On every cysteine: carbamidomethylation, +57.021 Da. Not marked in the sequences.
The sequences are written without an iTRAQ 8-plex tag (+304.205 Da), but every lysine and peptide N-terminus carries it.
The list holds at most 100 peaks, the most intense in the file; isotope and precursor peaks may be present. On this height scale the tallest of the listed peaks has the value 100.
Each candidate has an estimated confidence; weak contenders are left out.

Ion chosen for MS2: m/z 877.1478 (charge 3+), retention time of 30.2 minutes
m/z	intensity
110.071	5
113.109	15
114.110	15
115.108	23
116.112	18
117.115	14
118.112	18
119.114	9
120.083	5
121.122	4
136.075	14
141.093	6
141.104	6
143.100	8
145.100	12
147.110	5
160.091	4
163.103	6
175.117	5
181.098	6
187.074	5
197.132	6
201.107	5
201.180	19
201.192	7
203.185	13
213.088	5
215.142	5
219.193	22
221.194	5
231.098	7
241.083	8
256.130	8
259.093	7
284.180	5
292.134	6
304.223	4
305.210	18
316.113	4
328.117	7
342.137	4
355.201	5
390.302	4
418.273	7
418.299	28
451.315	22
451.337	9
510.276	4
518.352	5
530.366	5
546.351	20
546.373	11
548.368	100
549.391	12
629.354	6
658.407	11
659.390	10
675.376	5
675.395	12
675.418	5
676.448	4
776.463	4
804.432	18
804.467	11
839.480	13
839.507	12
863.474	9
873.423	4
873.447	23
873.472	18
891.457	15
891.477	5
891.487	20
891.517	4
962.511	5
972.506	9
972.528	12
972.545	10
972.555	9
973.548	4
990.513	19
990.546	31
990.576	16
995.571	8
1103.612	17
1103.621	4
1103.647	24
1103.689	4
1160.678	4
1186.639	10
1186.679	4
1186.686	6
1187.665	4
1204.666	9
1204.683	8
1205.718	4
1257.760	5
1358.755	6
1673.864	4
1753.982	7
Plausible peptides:
1) LQEESVLTATEEGVYQPK (confident)
Modifications: only the fixed ones; Formula: C102[13C]14H189N27[15N]2O39; Precursor mass error: +4.1 ppm; Intensity explained: 47%; Backbone bonds with an ion: 12 of 17; Order not shown by the fragments: A9-E12, G13-V14, Y15-Q16
Peaks accounted for:
- 113.109: reporter
- 114.110: reporter
- 115.108: reporter
- 116.112: reporter
- 117.115: reporter
- 118.112: reporter
- 119.114: reporter
- 121.122: reporter
- 136.075: immonium Y
- 305.210: intact tag
- 316.113: int EEG
- 390.302: a_1
- 418.299: b_1
- 451.315: y_1
- 518.352: a_2
- 546.351: b_2
- 548.368: y_2
- 659.390: y_3-17
- 675.395: b_3
- 804.432: b_4
- 839.480: y_4
- 863.474: a_5
- 873.472: b_5-18
- 891.477: b_5
- 972.528: b_6-18
- 990.546: b_6
- 995.571: y_6
- 1103.621: b_7
- 1186.679: b_8-18
- 1187.665: b_8-17
- 1204.666: b_8
- 1358.755: b_10-18
- 1673.864: b_13-18

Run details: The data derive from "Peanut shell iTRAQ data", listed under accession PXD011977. Source species: Arachis hypogaea. Experimental condition: run type: fraction series; material: shell; extract: high-pH reversed-phase peptide fraction; itraq channels: mixed treatment conditions. The proteins were cleaved with trypsin. Measured on TripleTOF 5600.